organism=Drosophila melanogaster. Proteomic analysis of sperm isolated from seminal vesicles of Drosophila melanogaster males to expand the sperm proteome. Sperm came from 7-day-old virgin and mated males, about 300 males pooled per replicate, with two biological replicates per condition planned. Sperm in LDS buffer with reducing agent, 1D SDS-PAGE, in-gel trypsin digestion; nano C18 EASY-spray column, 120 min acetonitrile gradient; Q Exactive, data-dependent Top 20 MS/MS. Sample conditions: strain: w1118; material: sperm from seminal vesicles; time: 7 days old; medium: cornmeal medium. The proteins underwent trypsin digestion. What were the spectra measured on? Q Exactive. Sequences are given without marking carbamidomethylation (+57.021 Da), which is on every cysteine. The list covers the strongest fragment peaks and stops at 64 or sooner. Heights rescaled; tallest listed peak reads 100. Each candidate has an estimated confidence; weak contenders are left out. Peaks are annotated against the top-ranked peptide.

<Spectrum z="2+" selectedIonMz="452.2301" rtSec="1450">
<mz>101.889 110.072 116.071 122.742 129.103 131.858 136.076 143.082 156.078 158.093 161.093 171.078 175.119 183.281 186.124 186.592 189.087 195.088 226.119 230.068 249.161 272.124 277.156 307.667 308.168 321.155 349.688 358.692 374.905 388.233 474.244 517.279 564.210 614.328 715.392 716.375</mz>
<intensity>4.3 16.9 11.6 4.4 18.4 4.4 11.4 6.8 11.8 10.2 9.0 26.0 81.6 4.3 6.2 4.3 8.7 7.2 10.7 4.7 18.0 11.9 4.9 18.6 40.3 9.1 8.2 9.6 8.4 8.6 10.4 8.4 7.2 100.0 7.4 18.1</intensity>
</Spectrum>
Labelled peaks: y1-17 (158.093) | a2 (161.093) | b2-18 (171.078) | y1 (175.119) | b2 (189.087) | b3-18 (272.124) | y5^2+ (307.667) | y3 (388.233) | y4 (517.279) | y5 (614.328)
Peptide: STTPENVR
Confidence: 98%
Theoretical neutral mass: 902.4458 Da
Intensity explained: 51%
Taxon: Drosophila melanogaster